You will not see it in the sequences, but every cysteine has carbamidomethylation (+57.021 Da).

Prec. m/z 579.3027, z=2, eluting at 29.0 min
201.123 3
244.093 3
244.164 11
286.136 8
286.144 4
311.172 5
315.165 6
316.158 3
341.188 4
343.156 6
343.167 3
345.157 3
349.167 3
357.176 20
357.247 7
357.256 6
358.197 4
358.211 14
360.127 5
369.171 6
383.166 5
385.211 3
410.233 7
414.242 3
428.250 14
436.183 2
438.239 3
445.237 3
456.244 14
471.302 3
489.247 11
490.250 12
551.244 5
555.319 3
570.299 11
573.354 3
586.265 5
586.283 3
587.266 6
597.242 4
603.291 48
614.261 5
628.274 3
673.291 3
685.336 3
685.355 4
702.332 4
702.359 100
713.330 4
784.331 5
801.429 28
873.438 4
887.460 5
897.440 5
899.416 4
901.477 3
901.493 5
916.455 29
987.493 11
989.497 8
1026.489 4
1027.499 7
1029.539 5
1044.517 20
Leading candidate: LGADVVNMNPK
Certainty: 99%
PTMs: none | Monoisotopic mass: 1156.5910 Da | Backbone bonds with an ion: 9 of 10 | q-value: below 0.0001 | Protein: Aspartate carbamoyltransferase catalytic subunit (pyrB, Q9A5K4) | Neutral mass: 1156.591 Da
Peaks accounted for:
702.359,y6
603.291,y5
916.455,y8
801.429,y7
357.176,b4
1044.517,y10
358.211,y3
428.250,a5
456.244,b5
987.493,y9
570.299,precursor-18^2
489.247,y4
244.164,y2
1027.499,y10-17
586.265,y5-17
345.157,internal VNM
555.319,b6
244.093,internal GAD
685.336,y6-17
385.211,internal ADVV
343.167,y6-17^2
438.239,b5-18

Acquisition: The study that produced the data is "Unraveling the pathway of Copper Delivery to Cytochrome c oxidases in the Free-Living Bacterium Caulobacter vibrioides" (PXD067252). Sample source (organism): Caulobacter vibrioides NA1000. Sample details: strain: NA1000; material: whole cells. The protease used was trypsin. Acquisition was done on timsTOF Pro.